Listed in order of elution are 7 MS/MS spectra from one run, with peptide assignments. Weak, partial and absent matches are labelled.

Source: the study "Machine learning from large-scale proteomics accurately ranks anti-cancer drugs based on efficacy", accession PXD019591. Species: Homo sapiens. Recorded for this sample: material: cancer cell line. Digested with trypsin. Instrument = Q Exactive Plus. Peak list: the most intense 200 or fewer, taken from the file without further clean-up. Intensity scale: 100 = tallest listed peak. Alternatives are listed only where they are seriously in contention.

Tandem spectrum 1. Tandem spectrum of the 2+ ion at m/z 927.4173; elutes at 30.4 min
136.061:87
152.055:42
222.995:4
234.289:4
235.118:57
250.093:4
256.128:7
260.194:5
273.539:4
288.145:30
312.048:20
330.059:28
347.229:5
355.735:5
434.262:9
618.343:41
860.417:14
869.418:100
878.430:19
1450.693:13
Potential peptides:
- HPASLTSSGSSGS(ph)PSSSIK (confidence 45%)
- HPASLTSSGSS(ph)GSPSSSIK (confidence 10%)
- HPASLTSSGS(ph)SGSPSSSIK (confidence 10%)
- HPASLTSS(ph)GSSGSPSSSIK (confidence 10%)
Precursor neutral mass: 1852.820 Da
Matched peaks (top candidate): 260.194 y2, 347.229 y3, 434.262 y4, 618.343 y6, 235.118 b2, 1450.693 y16-98, 288.145 b3-18, 878.430 p-98^2, 256.128 internal PAS

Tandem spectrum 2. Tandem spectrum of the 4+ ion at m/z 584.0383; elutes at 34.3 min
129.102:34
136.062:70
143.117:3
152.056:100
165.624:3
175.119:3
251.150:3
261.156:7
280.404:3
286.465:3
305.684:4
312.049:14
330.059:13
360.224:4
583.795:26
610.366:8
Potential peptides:
- KPSGLNGEAS(ph)KSQEMVHLVNK (confidence 20%)
- KPSGLNGEASKS(ph)QEMVHLVNK (confidence 20%)
- KPS(ph)GLNGEASKSQEMVHLVNK (confidence 15%)
Precursor neutral mass: 2332.124 Da
Matched peaks (top candidate): 261.156 y2, 360.224 y3, 610.366 y5, 305.684 y5^2, 129.102 y1-18

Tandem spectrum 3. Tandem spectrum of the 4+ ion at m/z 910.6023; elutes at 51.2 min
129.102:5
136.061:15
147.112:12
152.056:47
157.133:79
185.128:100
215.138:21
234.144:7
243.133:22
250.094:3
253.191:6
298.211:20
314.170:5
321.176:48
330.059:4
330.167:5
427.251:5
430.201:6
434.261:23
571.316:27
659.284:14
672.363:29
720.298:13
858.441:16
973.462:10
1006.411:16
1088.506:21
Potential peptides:
- IALESEGRPEEQMES(ph)DNC(cam)S(ph)GGDDDWTHLSSK (confidence 35%)
- IALES(ph)EGRPEEQMES(ph)DNC(cam)SGGDDDWTHLSSK (confidence 35%)
- IALES(ph)EGRPEEQMESDNC(cam)S(ph)GGDDDWTHLSSK (confidence 25%)
Precursor neutral mass: 3638.380 Da
Matched peaks (top candidate): 147.112 y1, 234.144 y2, 321.176 y3, 434.261 y4, 571.316 y5, 672.363 y6, 858.441 y7, 973.462 y8, 1088.506 y9, 659.284 y12^2, 185.128 b2, 298.211 b3, 427.251 b4, 129.102 y1-18, 157.133 a2, 215.138 internal LE-28, 243.133 internal LE, 314.170 internal ALE, 430.201 internal SEGR

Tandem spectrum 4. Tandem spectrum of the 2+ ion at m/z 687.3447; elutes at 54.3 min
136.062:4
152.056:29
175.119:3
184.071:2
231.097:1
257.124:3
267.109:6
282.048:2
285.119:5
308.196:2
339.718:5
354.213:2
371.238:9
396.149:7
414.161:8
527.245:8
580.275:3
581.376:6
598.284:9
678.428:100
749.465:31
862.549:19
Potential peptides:
- NS(ph)TELAPPLPVR (confidence 95%)
Chemical formula: C57H97N16O21P
Precursor neutral mass: 1372.675 Da
Matched peaks: 175.119 y1, 371.238 y3, 581.376 y5, 678.428 y6, 339.718 y6^2, 749.465 y7, 862.549 y8, 282.048 b2, 354.213 y3-17, 184.071 b2-98, 285.119 b3-98, 414.161 b4-98, 527.245 b5-98, 598.284 b6-98, 231.097 internal TE, 308.196 internal PPL

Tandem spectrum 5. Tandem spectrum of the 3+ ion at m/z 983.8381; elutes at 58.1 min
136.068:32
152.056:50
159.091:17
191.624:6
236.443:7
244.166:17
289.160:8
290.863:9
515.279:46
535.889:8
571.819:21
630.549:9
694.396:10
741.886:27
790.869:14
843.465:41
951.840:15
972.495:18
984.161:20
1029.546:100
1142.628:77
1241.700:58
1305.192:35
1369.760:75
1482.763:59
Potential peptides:
- LIRPEYAWIVQPVSGAVYDRPGAS(ph)PK (confidence 90%)
Chemical formula: C133H206N35O39P
Precursor neutral mass: 2948.492 Da
Matched peaks: 244.166 y2, 790.869 y15^2, 843.465 b7, 1029.546 b8, 515.279 b8^2, 1142.628 b9, 571.819 b9^2, 1241.700 b10, 1369.760 b11, 694.396 y7-98, 972.495 y9-98, 1482.763 y15-98, 741.886 y15-98^2, 159.091 imm W

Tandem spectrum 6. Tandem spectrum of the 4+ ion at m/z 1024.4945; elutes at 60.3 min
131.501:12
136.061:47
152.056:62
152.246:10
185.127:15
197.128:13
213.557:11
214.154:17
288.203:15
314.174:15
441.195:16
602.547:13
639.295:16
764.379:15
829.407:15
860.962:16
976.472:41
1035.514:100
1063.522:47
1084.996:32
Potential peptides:
- LAEAPSPAPTPSPTPVEDLGPQTSTS(ph)PGRLSPDFAEELR (confidence 30%)
- LAEAPSPAPTPSPTPVEDLGPQTS(ph)TSPGRLSPDFAEELR (confidence 5%)
- LAEAPSPAPTPSPTPVEDLGPQTSTSPGRLS(ph)PDFAEELR (confidence 5%)
- LAEAPSPAPTPSPTPVEDLGPQTST(ph)SPGRLSPDFAEELR (confidence 5%)
Precursor neutral mass: 4093.949 Da
Matched peaks (top candidate): 288.203 y2, 764.379 y6, 976.472 y8, 1063.522 y9, 185.127 b2, 314.174 b3, 1035.514 y19-98^2, 197.128 internal PV, 441.195 internal PVED, 639.295 internal PTPVED

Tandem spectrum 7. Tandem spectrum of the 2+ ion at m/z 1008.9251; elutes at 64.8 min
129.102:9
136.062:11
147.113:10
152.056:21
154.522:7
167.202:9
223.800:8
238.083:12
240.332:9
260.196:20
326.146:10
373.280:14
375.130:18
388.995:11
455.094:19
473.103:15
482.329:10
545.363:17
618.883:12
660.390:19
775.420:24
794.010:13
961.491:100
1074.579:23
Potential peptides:
- GT(ph)GQSDDSDIWDDTALIK (confidence 45%)
- GTGQS(ph)DDSDIWDDTALIK (confidence 35%)
- GTGQSDDS(ph)DIWDDTALIK (confidence 20%)
Precursor neutral mass: 2015.836 Da
Matched peaks (top candidate): 147.113 y1, 260.196 y2, 373.280 y3, 545.363 y5, 660.390 y6, 775.420 y7, 961.491 y8, 1074.579 y9, 129.102 y1-18, 326.146 b4-98